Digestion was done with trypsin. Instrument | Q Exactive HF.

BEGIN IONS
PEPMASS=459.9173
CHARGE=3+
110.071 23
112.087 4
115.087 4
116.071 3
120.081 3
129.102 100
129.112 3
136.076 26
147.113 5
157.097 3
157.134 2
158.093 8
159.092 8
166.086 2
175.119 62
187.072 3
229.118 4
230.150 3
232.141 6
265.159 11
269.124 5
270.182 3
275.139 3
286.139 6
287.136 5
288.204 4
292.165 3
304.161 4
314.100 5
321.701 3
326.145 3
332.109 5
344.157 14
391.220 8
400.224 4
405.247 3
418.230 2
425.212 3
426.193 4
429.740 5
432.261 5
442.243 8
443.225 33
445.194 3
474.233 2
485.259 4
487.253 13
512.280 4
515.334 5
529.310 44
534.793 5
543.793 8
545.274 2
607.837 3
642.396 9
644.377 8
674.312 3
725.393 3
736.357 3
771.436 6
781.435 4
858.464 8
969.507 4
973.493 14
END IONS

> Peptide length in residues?
11 amino acid residues.

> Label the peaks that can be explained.
175.119 = y1, 529.310 = y4, 136.076 = Imm-Y, 973.493 = y8, 487.253 = y8²⁺, 265.159 = y4²⁺, 642.396 = y5, 158.093 = y1-NH3, 858.464 = y7, 543.793 = y9²⁺, 771.436 = y6, 314.100 = internal N[+0.9840]SE-H2O, 429.740 = y7²⁺, 332.109 = internal N[+0.9840]SE, 287.136 = y2-NH3, 432.261 = y3, 534.793 = y9-H2O²⁺, 304.161 = y2, 112.087 = Imm-R-NH3, 229.118 = internal LN[+0.9840], 512.280 = y4-NH3, 292.165 = b2, 445.194 = internal LN[+0.9840]SE, 321.701 = y5²⁺, 736.357 = b6, 275.139 = b2-NH3, 607.837 = y10²⁺, 405.247 = b3, 129.112 = Imm-R

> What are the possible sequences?
YKLN[+0.9840]SELPKER [0.99]

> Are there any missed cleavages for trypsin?
2, on the C-terminal side of K2 and K9.